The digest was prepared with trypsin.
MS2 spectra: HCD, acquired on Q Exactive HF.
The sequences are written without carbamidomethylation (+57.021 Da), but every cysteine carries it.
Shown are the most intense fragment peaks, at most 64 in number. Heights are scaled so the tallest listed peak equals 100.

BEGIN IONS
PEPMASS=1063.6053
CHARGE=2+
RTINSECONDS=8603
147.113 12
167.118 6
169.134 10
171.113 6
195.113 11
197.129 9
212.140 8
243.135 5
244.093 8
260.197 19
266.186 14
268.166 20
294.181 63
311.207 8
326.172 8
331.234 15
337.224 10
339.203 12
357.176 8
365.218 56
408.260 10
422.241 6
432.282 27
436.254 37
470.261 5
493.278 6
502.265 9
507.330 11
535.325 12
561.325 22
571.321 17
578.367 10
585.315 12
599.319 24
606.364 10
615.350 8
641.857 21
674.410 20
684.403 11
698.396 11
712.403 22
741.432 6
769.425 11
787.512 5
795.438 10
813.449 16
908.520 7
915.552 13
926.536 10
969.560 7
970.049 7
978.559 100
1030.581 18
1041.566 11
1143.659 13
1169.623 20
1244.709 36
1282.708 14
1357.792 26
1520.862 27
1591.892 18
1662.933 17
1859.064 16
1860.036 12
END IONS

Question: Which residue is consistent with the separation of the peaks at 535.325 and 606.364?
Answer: The gap is 71.039, which matches alanine (A), residue mass 71.037.

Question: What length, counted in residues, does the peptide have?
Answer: 20 amino acid residues.

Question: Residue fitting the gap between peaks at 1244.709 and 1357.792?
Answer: The gap equals 113.083 and corresponds to leucine or isoleucine (L/I), which has a residue mass of 113.084.

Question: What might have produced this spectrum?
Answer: GLPPVAAYLTIDQIIETALK (90%)

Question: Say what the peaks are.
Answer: 978.559 -> y18++; 294.181 -> int. PPV; 365.218 -> b4+; 436.254 -> int. PPVAA; 1244.709 -> y11+; 1520.862 -> y13+; 432.282 -> y4+; 1357.792 -> y12+; 599.319 -> int. PPVAAY; 561.325 -> y5+; 674.410 -> y6+; 268.166 -> b3+; 260.197 -> y2+; 1030.581 -> y9+; 1591.892 -> y14+; 1662.933 -> y15+; 1859.064 -> y17+; 331.234 -> y3+; 1143.659 -> y10+; 915.552 -> y8+; 339.203 -> int. PVAA; 147.113 -> y1+; 535.325 -> b6+; 769.425 -> b8+; 507.330 -> a6+; 195.113 -> int. PP; 606.364 -> b7+; 169.134 -> int. PV-CO; 337.224 -> a4+; 578.367 -> a7+; 502.265 -> int. PVAAY; 197.129 -> int. PV; 244.093 -> int. DQ; 357.176 -> int. IDQ; 615.350 -> int. PVAAYL; 969.560 -> y18-H2O++; 970.049 -> y18-NH3++; 167.118 -> int. PP-CO; 171.113 -> b2+; 741.432 -> a8+; 243.135 -> int. IE; 470.261 -> int. IDQI

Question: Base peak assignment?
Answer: The peak at m/z 978.559 is the ion y18++, which here means the last 18 residues (PPVAAYLTIDQIIETALK), charge 2+.

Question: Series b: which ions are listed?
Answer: b2, b3, b4, b6, b7 and b8.

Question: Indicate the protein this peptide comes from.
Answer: Pyruvate carboxylase 1 (pyc-1, O17732, Caenorhabditis elegans), residues 84 to 103.